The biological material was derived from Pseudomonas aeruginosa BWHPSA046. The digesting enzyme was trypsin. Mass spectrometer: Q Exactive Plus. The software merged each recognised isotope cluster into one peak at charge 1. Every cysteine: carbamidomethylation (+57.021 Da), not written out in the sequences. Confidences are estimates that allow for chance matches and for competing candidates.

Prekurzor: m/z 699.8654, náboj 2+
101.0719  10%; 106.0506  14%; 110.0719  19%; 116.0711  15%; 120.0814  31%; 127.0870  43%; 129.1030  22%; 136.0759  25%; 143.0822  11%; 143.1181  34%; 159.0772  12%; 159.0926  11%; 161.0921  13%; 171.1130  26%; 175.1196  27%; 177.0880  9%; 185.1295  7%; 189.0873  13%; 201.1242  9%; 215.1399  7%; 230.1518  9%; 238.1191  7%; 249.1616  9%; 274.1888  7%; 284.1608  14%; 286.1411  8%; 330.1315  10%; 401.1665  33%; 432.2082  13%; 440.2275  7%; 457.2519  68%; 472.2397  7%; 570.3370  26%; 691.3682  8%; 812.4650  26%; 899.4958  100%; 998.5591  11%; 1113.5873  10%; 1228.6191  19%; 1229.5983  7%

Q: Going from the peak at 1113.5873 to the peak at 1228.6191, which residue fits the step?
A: Gap of 115.0318 observed, consistent with residue mass 115.0269 for aspartate (D).

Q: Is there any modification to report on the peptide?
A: No modifications to list.

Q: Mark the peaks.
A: 175.1196 = y1+ +R, 457.2519 = y4+ +PAN, 570.3370 = y5+ +I, 812.4650 = y7+ +LE, 899.4958 = y8+ +S, 998.5591 = y9+ +V, 1113.5873 = y10+ +D, 1228.6191 = y11+ +D, 171.1130 = b2+ +AV, 286.1411 = b3+ +D, 401.1665 = b4+ +D, 440.2275 = y4-NH3+, 143.1181 = a2+, 201.1242 = int(SL), 330.1315 = int(VDD)

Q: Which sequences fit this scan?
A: AVDDVSLEIPANR, probability 0.99

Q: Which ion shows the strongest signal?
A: m/z 899.4958 is due to y8+, that is, the last 8 residues (SLEIPANR), charge 1+.

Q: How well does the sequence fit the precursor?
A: +0.8 ppm, based on a calculated m/z of 699.8648.

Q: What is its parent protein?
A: Putative ABC transporter ATP-binding protein YbhF (ybhF_1, A0A5E5R427), residues 23 to 35; it is shared, with other genes numbering 8.

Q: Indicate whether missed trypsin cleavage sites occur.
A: Missed cleavages: none.